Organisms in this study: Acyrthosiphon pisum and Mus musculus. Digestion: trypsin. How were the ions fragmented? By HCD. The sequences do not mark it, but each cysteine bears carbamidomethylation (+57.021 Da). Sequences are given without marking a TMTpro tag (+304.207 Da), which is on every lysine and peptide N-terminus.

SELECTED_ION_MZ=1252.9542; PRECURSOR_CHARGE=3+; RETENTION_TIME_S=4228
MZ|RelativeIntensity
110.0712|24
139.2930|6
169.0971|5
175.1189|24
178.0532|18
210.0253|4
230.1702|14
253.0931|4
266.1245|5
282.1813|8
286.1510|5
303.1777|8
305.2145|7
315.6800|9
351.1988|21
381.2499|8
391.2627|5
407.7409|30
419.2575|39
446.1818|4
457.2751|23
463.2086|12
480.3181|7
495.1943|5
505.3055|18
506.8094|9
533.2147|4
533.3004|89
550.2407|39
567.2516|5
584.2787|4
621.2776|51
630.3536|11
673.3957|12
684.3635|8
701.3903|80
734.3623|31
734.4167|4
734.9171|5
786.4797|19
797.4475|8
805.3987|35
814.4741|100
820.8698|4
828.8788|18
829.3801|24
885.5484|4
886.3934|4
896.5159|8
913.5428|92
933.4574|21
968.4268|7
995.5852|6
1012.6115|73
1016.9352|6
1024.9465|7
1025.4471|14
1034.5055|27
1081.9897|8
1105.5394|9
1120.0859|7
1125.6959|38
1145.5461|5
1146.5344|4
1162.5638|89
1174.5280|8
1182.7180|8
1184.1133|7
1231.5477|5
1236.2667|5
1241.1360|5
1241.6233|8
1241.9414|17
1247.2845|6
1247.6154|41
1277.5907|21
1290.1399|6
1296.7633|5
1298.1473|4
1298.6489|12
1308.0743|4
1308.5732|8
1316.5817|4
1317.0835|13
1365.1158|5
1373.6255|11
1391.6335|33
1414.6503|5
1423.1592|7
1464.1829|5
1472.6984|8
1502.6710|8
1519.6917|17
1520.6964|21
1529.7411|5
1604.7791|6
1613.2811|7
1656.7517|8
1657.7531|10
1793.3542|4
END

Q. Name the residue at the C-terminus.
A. R (arginine).

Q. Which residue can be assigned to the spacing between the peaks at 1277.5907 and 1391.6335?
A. It works out to 114.0428, which fits asparagine (N) (residue mass 114.0429).

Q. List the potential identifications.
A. NNPAIVVIGNNGQINYDHQNDGATQALASCQR (0.99)

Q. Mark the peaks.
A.
| m/z | ion |
|---|---|
| 814.4741 | b5 |
| 913.5428 | b6 |
| 533.3004 | b2 |
| 1162.5638 | y11 |
| 701.3903 | b4 |
| 1012.6115 | b7 |
| 621.2776 | y5 |
| 550.2407 | y4 |
| 419.2575 | b1 |
| 1125.6959 | b8 |
| 805.3987 | y7 |
| 1391.6335 | y13 |
| 734.3623 | y6 |
| 1034.5055 | y9 |
| 829.3801 | y15^2+i |
| 110.0712 | H immonium |
| 175.1189 | y1 |
| 933.4574 | y8 |
| 1277.5907 | y12 |
| 1520.6964 | y14+i |
| 786.4797 | a5 |
| 505.3055 | a2 |
| 828.8788 | y15^2 |
| 1519.6917 | y14 |
| 1025.4471 | y18^2+i |
| 1317.0835 | y24^2+i |
| 463.2086 | y3 |
| 1298.6489 | b21^2+i |
| 673.3957 | a4 |
| 630.3536 | b3 |
| 1373.6255 | y13-18 |
| 1657.7531 | y15+i |
| 1105.5394 | y10 |
| 303.1777 | y2 |
| 896.5159 | b6-17 |
| 1182.7180 | b9 |
| 684.3635 | b4-17 |
| 381.2499 | int. PAIV |
| 797.4475 | b5-17 |
| 282.1813 | int. PAI |
| 1308.5732 | y24-17^2+i |
| 1502.6710 | y14-17 |
| 1656.7517 | y15 |
| 1024.9465 | y18^2 |
| 305.2145 | intact tag |
| 480.3181 | int. PAIVV |
| 995.5852 | b7-17 |
| 1247.2845 | parent-17^3 |
| 1296.7633 | b10 |
| 1145.5461 | y11-17 |
| 266.1245 | int. HQ |
| 286.1510 | y2-17 |
| 169.0971 | int. PA |
| 495.1943 | int. DHQN |
| 391.2627 | a1 |
| 533.2147 | y4-17 |
| 1316.5817 | y24^2 |
| 446.1818 | y3-17 |
| 1298.1473 | b21^2 |
| 886.3934 | y16^2 |
| 1308.0743 | y24-17^2 |
| 253.0931 | int. DH |
| 885.5484 | a6 |

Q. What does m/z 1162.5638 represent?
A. Assignment for m/z 1162.5638: y11, i.e. the last 11 residues (GATQALASCQR), charge 1+.

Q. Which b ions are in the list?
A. b1, b2, b3, b4, b5, b6, b7, b8, b9, b10 and b21.

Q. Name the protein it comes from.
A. Protein ERGIC-53 (Lman1, Q9D0F3, Mus musculus), residues 169 to 200.